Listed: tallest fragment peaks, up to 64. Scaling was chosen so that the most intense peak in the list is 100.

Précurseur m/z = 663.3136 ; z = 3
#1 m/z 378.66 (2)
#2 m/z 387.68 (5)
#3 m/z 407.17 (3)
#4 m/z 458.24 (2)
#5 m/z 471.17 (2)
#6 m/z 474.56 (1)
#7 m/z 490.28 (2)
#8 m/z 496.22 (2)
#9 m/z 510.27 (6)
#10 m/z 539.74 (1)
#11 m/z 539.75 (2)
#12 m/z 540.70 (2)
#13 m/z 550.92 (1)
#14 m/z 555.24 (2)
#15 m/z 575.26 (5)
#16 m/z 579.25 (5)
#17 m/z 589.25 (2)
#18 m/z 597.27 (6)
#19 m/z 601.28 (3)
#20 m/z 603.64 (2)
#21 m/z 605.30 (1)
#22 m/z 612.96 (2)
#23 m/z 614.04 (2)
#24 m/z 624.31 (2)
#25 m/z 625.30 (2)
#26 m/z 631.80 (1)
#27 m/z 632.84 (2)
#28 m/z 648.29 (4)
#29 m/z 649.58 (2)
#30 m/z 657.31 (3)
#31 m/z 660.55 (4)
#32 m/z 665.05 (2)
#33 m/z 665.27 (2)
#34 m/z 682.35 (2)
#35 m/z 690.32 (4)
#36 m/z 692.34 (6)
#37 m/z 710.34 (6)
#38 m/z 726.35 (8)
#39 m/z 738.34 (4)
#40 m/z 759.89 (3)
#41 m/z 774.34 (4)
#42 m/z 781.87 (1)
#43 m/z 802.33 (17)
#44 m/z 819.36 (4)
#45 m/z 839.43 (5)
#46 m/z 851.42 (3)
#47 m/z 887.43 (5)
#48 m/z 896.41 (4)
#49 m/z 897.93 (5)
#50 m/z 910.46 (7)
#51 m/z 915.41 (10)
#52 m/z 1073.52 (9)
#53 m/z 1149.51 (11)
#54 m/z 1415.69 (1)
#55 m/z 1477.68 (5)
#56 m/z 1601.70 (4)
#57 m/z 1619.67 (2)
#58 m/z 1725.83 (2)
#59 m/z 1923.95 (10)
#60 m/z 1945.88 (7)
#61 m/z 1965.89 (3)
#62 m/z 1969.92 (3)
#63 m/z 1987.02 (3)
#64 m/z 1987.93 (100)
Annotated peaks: 510.27 y_4, 625.30 y_5, 726.35 y_6, 839.43 y_7, 910.46 y_8, 1073.52 y_9, 471.17 b_3, 665.27 b_5, 802.33 b_6, 915.41 b_7, 539.74 b_8^2+, 1149.51 b_9, 575.26 b_9^2+, 631.80 b_10^2+, 407.17 b_3-CH4SO, 738.34 b_6-CH4SO, 657.31 precursor-H2O^3+, 1987.93 precursor
Candidate: [Carbamidomethyl]-HEM[Oxidation]PPHIYAITDTAYR 35% / H[Carbamidomethyl]EM[Oxidation]PPHIYAITDTAYR 25% / HE[Carbamidomethyl]M[Oxidation]PPHIYAITDTAYR 10%
The site of the modification is ambiguous.
Precursor neutral mass: 1986.919 Da

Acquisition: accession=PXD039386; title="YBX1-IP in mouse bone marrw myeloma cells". Organism of origin: Mus musculus. Sample conditions: material: bone marrow myeloma cells; treatment: immunoprecipitation with anti-YBX1 antibody; extract: YBX1 immunoprecipitate, in-gel trypsin digest. The digesting enzyme was trypsin. MS instrument: Q Exactive HF | fragmentation: CID.